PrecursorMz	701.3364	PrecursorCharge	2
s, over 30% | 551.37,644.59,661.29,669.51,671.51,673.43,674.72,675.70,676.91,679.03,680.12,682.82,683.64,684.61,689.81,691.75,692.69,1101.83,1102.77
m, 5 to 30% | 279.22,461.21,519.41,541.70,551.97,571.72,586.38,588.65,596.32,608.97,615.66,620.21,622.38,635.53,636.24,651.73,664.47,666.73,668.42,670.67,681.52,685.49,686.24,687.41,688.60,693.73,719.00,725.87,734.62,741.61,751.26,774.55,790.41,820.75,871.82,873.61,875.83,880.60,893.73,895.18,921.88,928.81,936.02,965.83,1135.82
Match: NADPETLEM[Oxidation]LPR (confidence 0.95)
Modifications: oxidation on M9; Chemical formula: C58H96N16O22S; Calculated mass: 1400.6606 Da; Error: -1.7 ppm; Backbone bonds with an ion: 5 of 11; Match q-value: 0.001; Order not fixed by the main ion series: P4-T6, E8-R12
Ions assigned:
661.29,y5
774.55,y6
1101.83,y9
551.37,y9 2+
608.97,y10 2+
644.59,y11 2+
692.69,parent-H2O 2+
1102.77,y9 isotope

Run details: The sample comes from Selaginella moellendorffii. Sample conditions: run type: fraction series; material: green tissue; extract: native protein extract, size exclusion chromatography; fraction: SEC fraction 03. The digestion used trypsin. Spectrometer: Orbitrap Fusion Lumos. Fragment m/z values are accurate only to about 0.5.